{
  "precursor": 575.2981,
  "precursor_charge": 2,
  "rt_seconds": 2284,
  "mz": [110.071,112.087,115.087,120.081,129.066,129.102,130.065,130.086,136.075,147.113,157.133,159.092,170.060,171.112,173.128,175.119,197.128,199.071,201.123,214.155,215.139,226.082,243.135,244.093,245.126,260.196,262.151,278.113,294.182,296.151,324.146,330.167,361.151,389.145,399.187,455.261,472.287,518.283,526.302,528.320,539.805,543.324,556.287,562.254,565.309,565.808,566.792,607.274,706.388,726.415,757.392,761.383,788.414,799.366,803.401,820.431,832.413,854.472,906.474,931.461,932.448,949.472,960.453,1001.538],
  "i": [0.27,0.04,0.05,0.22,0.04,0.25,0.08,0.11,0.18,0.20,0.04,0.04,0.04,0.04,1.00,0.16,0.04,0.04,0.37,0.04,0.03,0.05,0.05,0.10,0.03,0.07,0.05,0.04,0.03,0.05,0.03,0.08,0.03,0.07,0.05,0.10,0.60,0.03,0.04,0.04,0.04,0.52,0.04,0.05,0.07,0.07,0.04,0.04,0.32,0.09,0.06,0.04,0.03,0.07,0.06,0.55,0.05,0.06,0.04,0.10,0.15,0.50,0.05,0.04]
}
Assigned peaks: 175.119 -> y1 +R, 262.151 -> y2 +S, 472.287 -> y4 +PL, 543.324 -> y5 +A, 706.388 -> y6 +Y, 820.431 -> y7 +N, 949.472 -> y8 +E, 201.123 -> b2 +SL, 330.167 -> b3 +E, 607.274 -> b5 +NY, 245.126 -> y2-NH3, 455.261 -> y4-NH3, 526.302 -> y5-NH3, 803.401 -> y7-NH3, 931.461 -> y8-H2O, 932.448 -> y8-NH3, 173.128 -> a2, 215.139 -> LE-CO internal, 226.082 -> EN-H2O internal, 243.135 -> LE internal, 244.093 -> EN internal, 278.113 -> NY internal, 112.087 -> Imm-R-NH3, 136.075 -> Imm-Y
Possible sequences:
1) SLENYAPLSR - 0.99
Modifications: none
Elemental formula: C50H80N14O17
Error: -0.8 ppm
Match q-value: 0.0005
Source protein: Cytochrome b-c1 complex subunit 2, mitochondrial (Uqcrc2, Q9DB77)
Residues: 51-60

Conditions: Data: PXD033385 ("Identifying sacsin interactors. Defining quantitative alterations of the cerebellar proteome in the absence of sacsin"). Species in the dataset: Homo sapiens and Mus musculus. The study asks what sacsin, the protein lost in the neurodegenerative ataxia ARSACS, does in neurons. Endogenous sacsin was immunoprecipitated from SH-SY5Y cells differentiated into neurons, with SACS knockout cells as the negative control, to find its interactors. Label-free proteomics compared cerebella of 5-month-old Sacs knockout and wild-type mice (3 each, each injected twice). Recorded for this sample: strain: C57BL/6; material: cerebellum; genotype: Sacs knockout; extract: whole tissue lysate (8 M urea); method: Orbitrap Exploris 480. Protease used: trypsin. Which fragmentation method? HCD.